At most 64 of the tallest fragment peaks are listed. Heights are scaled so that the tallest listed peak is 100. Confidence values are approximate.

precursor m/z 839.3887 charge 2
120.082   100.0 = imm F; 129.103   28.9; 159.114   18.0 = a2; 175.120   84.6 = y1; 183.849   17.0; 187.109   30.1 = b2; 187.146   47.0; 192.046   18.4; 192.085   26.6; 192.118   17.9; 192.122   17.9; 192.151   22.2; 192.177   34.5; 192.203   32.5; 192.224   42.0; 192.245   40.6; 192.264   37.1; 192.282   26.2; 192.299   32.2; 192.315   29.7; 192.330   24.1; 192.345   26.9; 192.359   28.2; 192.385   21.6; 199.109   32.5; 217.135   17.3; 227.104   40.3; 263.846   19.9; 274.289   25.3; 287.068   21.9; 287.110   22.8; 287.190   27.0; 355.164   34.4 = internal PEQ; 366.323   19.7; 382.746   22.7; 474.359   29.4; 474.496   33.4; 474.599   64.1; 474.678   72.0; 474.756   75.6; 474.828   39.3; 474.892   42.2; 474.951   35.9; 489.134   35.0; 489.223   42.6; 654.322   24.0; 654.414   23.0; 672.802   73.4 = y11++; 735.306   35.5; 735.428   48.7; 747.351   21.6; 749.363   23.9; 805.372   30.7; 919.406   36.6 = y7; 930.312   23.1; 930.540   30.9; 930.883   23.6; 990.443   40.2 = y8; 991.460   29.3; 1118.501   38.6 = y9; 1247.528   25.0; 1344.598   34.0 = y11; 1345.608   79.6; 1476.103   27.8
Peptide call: SVFPEQANNNEW(+15.99)AR
Certainty: likely

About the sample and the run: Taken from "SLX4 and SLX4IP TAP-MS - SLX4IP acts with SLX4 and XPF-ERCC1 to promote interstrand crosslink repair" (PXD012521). Organism: Homo sapiens. Recorded for this sample: strain: HEK293T; material: cells; treatment: mitomycin C; dose: 100 ng/ml; time: 24 h; extract: tandem affinity purification (streptavidin and S-protein beads). The sample was digested using trypsin. The mass spectrometer used was Q Exactive, with HCD as the fragmentation method.